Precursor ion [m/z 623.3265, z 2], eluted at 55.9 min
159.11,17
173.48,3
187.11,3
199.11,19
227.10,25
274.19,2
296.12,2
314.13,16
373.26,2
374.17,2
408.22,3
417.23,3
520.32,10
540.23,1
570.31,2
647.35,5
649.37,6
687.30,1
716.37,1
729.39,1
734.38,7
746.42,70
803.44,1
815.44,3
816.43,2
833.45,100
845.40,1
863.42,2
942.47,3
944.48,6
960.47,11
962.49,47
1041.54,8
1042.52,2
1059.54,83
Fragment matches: 833.45 = y7, 1059.54 = y9, 746.42 = y6, 962.49 = y8, 227.10 = internal PE, 199.11 = internal PE-CO, 159.11 = a2, 314.13 = internal PES, 520.32 = y4, 1041.54 = y9-H2O, 944.48 = y8-H2O, 649.37 = y5, 815.44 = y7-H2O, 417.23 = y7 2+, 187.11 = b2, 408.22 = y7-H2O 2+, 296.12 = internal PES-H2O, 374.17 = internal PEF, 1042.52 = y9-NH3, 274.19 = y2, 816.43 = y7-NH3, 373.26 = y3, 729.39 = y6-NH3, 687.30 = internal PESPEF, 540.23 = internal PESPE
What it could be:
  SVPESPEFVRV	99%
Modified residues: none
Chemical formula: C56H88N14O18
Theoretical neutral mass: 1244.6401 Da
Share of listed intensity explained: 92%
Backbone bonds with an ion: 8 of 10
From protein: StAR-related lipid transfer protein 7, mitochondrial (STARD7, Q9NQZ5)
Taxon: Homo sapiens

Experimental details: The material is from Homo sapiens. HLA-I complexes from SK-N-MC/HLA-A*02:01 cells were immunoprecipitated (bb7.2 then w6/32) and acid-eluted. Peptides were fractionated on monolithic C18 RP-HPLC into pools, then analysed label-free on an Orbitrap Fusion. Recorded for this sample: run type: fraction series; strain: SK-N-MC expressing HLA-A*02:01; material: cells; health: Ewing sarcoma; treatment: untreated; extract: HLA class I peptides (bb7.2 immunoprecipitation); fraction: 10. The peptides went into the measurement without being digested by a protease. For these measurements the instrument was Orbitrap Fusion.